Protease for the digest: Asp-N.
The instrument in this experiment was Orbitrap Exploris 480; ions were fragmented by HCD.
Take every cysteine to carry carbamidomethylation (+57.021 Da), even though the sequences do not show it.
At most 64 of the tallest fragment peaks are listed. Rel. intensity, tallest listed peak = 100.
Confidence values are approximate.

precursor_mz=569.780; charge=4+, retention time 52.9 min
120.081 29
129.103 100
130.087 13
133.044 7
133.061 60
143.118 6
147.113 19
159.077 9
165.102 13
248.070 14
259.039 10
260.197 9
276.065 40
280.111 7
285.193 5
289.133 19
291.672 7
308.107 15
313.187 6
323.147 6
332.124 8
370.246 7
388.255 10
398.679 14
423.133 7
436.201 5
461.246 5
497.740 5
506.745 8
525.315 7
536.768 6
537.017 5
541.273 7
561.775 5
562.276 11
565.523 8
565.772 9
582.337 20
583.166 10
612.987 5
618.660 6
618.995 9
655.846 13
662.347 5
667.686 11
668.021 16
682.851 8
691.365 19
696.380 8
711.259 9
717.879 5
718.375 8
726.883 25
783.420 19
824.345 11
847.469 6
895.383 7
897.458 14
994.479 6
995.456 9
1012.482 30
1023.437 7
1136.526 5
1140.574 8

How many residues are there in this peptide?
It has 20 residues.

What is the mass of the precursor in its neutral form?
2275.091 Da, the result of (m/z minus 1.00728) times 4.

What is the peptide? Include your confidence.
DCFCKIAAGIKN(+0.98)NSNGHQLK (prob. 85%) or DCFCKIAAGIKNN(+0.98)SNGHQLK (prob. 10%) or DCFCKIAAGIKNNSN(+0.98)GHQLK (prob. 5%)
The site of the modification is ambiguous.

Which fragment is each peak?
129.103 is y1-18; 276.065 is b2; 1012.482 is y9; 120.081 is imm F; 726.883 is y14(2+); 582.337 is y5; 147.113 is y1; 783.420 is y7; 691.365 is y13(2+); 289.133 is internal-CK; 668.021 is y18(3+) 13C; 308.107 is internal-CF; 897.458 is y8; 248.070 is a2; 130.087 is y1-17; 655.846 is y12(2+); 824.345 is b6; 667.686 is y18(3+); 562.276 is y10-17(2+); 583.166 is b4; 388.255 is y3; 618.995 is y17(3+) 13C; 995.456 is y9-17; 565.772 is p-17(4+) 13C; 260.197 is y2; 711.259 is b5; 506.745 is y9(2+); 1140.574 is y10; 565.523 is p-17(4+); 696.380 is y6; 682.851 is y13-17(2+); 718.375 is y14-17(2+); 1023.437 is b9; 525.315 is y4; 291.672 is y5(2+); 133.044 is imm C(cam); 423.133 is b3; 895.383 is b7; 370.246 is y3-18; 280.111 is internal-CF-28; 847.469 is y16(2+); 618.660 is y17(3+); 313.187 is internal-IAAG; 994.479 is y9-18; 323.147 is internal-GHQ; 717.879 is y14-18(2+); 497.740 is y9-18(2+); 436.201 is internal-FCK; 461.246 is y13(3+); 1136.526 is b10

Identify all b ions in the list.
b2, b3, b4, b5, b6, b7, b9 and b10.

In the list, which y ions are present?
y1, y2, y3, y4, y5, y6, y7, y8, y9, y10, y12, y13, y14, y16, y17 and y18.

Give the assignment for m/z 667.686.
The signal at m/z 667.686 is annotated y18(3+): the last 18 residues (FCKIAAGIKNNSNGHQLK), charge 3+.